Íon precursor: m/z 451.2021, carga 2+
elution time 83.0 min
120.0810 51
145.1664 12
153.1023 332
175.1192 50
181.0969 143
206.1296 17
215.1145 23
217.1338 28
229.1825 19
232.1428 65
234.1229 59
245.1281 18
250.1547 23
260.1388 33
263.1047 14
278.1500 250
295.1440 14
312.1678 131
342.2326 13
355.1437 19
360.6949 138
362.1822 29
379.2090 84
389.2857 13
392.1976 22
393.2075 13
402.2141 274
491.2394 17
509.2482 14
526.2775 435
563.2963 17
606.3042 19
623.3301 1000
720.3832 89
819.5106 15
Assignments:
175.1192,y1
232.1428,y2
379.2090,y3
526.2775,y4
623.3301,y5
312.1678,y5^2
720.3832,y6
360.6949,y6^2
215.1145,y2-NH3
362.1822,y3-NH3
509.2482,y4-NH3
606.3042,y5-NH3
181.0969,b2-H3PO4
278.1500,b3-H3PO4
402.2141,p-H3PO4^2
217.1338,internal PF-CO
245.1281,internal PF
295.1440,internal FF
392.1976,internal PFF
120.0810,immonium F
ID: T(ph)PPFFGR
Confidence: 99%
Also possible: none
PTMs: phosphorylation on T1
Calculated mass: 900.3895 Da
Explained intensity: 82%
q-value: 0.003
Order not shown by the fragments: none

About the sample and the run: The sample was prepared from Homo sapiens. The sample: strain: Nalm-6; material: leukaemia cells isolated from co-culture; health: acute lymphoblastic leukaemia; medium: RPMI 1640 with 10% FBS; extract: phosphopeptides (TiO2 enrichment). Digestion enzyme: trypsin. The spectra were recorded on Q Exactive.